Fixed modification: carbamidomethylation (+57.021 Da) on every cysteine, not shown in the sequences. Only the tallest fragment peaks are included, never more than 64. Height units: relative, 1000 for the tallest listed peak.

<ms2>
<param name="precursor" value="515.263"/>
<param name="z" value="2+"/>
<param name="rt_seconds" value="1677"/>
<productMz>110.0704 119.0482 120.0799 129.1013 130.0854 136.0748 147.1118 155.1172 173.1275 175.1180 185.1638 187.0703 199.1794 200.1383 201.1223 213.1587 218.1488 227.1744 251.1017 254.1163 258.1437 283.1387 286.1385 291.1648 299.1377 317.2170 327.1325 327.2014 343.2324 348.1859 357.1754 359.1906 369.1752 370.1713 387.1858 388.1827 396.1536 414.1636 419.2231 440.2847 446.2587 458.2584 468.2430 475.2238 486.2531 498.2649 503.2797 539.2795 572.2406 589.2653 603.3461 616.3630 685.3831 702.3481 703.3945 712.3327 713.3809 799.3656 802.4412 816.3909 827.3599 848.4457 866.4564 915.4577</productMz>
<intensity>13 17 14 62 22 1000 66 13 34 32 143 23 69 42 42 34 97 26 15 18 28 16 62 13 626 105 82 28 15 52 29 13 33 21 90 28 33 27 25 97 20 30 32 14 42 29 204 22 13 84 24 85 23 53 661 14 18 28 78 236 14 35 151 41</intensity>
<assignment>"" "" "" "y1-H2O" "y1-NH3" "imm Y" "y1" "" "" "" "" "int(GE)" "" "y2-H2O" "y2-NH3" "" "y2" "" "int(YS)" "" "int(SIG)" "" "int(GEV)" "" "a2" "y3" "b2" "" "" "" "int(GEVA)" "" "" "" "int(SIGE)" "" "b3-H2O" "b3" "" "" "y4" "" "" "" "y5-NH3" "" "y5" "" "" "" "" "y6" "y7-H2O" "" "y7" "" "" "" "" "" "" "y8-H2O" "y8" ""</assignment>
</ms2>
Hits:
* YYSIGEVAK (confident)
Chemical formula: C48H72N10O15
Bond coverage: 8 of 8
Taxon: Flavobacterium johnsoniae
Measured neutral mass: 1028.511 Da
Stretches of unproven order: none
Probable co-eluting peptide: ILAQYPPVK/2 at m/z 514.81, with 227.1744 (b2), 343.2324 (y3), 440.2847 (y4), 603.3461 (y5), 802.4412 (y7)

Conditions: Organism(s): Flavobacterium johnsoniae UW101. Sample details: strain: UW101; material: soluble fraction; extract: SDS-PAGE gel bands, trypsin digest. Enzyme: trypsin. Which instrument? Orbitrap Fusion Lumos.